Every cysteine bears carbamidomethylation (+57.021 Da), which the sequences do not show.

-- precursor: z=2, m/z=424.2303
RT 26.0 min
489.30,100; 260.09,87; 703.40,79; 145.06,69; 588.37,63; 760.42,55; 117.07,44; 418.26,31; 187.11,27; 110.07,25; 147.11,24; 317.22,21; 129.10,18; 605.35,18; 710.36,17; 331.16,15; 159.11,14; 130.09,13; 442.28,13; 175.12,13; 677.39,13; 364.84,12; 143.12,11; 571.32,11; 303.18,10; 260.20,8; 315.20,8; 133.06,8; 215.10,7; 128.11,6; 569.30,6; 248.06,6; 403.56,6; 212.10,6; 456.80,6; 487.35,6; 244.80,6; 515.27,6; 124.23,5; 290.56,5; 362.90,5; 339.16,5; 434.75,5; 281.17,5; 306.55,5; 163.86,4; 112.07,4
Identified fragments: 147.11 is y1 +K; 260.20 is y2 +L; 317.22 is y3 +G; 418.26 is y4 +T; 489.30 is y5 +A; 588.37 is y6 +V; 703.40 is y7 +D; 760.42 is y8 +G; 145.06 is b2 +SG; 260.09 is b3 +D; 129.10 is y1-H2O; 130.09 is y1-NH3; 117.07 is a2; 187.11 is int(DV-CO); 215.10 is int(DV)
Leading candidate: SGDVATGLK [high, 99%]
Modified residues: none; Formula: C35H62N10O14; Intensity explained: 70%; From protein: Tetratricopeptide repeat protein 27 (TTC27, Q6P3X3); Position in protein: 683-691; Species: Homo sapiens; Neutral mass: 846.446 Da

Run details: Sample: Homo sapiens. Protein extracts digested with trypsin, each sample separated into about 24 fractions, analysed by nanoLC-MS/MS on LTQ Orbitrap Velos or LTQ Orbitrap Elite. For digestion, trypsin was used. Fragmentation = HCD.